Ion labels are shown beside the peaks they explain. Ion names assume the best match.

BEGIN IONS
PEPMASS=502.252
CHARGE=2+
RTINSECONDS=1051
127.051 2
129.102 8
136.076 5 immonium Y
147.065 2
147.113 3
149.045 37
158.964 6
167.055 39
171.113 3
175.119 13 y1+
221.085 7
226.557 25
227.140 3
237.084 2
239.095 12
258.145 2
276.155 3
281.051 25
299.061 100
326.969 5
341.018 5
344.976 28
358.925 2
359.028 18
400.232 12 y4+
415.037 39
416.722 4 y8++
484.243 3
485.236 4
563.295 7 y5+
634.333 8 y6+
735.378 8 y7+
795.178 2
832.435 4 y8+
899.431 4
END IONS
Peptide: NGPTAYPGAR (90%)
Modified residues: none
Intensity explained: 14%
Bond coverage: 6 of 9
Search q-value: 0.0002
Residues whose order the peaks leave open: N1-G2, P7-A9

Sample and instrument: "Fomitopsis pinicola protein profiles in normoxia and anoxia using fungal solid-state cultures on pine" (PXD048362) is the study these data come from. The sample originates from Fomitopsis pinicola. Proteolysis was carried out with trypsin. MS instrument: Orbitrap Exploris 480.